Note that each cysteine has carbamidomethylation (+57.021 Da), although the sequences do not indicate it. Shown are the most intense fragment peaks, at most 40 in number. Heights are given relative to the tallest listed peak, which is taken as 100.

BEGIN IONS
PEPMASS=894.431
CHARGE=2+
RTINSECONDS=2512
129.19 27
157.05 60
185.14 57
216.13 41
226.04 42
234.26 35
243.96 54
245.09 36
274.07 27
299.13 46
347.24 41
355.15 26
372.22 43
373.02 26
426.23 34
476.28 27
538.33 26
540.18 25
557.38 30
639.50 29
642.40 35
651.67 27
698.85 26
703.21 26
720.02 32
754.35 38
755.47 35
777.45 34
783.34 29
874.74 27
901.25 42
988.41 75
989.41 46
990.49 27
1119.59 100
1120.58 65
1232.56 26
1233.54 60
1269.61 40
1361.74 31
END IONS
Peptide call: AINEQIMSFDYEISK [99%]
Modified residues: none
Chemical formula: C79H122N18O27S
Theoretical neutral mass: 1786.8448 Da
Explained intensity: 52%
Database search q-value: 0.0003
Taxon: Arabidopsis thaliana
Neutral mass: 1786.847 Da
Residues the ladder does not order: A1-I2, E4-Q5, S14-K15
Identified fragments: 1119.59 -> y9; 988.41 -> y8; 1120.58 -> y9 isotope; 157.05 -> a2; 185.14 -> b2; 299.13 -> b3; 989.41 -> y8 isotope; 901.25 -> y7; 347.24 -> y3; 216.13 -> y2-H2O; 754.35 -> y6; 234.26 -> y2; 639.50 -> y5; 783.34 -> b7-NH3; 129.19 -> y1-H2O; 476.28 -> y4; 538.33 -> b5-H2O; 1232.56 -> y10

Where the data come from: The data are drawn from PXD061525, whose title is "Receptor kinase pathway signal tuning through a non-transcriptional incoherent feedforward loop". Organism: Arabidopsis thaliana. Experimental condition: treatment: CLE45 peptide; material: seedlings; dose: 20 nM; time: 2 h treatment; extract: anti-GFP immunoprecipitate, MAKR5 gel band 60-100 kDa. Proteins were cut into peptides with trypsin. Analysis was carried out on Orbitrap Fusion. Fragment m/z values are accurate only to about 0.5.